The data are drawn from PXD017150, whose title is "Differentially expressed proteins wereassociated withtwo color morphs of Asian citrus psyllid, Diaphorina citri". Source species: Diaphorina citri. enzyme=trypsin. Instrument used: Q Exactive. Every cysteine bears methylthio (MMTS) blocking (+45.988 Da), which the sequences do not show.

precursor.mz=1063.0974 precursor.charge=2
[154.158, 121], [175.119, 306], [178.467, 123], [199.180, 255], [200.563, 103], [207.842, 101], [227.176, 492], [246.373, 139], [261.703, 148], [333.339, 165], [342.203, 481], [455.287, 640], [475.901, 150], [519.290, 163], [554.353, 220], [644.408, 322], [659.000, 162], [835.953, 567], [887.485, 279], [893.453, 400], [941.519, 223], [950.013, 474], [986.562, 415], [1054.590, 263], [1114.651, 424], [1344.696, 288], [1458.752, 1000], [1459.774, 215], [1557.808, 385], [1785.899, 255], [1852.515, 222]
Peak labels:
175.119 → y1 +R
644.408 → y6
887.485 → y8 +QD
986.562 → y9 +V
1114.651 → y10 +K
1344.696 → y12 +DD
1458.752 → y13 +N
1557.808 → y14 +V
835.953 → y15++ +L
1785.899 → y16 +D
950.013 → y17++ +I
227.176 → b2 +IL
455.287 → b4 +ID
199.180 → a2
1054.590 → prec-NH3++
342.203 → int. LID
Peptide call: ILIDLVNDDKVQDTLAALR (near certain, 99%)
Elemental formula: C93H161N25O31; Precursor error: +0.6 ppm; Explained intensity: 72%; Backbone bonds with an ion: 11 of 18; Protein: Uncharacterized protein LOC103508016 (LOC103508016, A0A1S3CZ45); Protein positions: 69-87; Residues whose order the peaks leave open: Q12-D13, T14-L18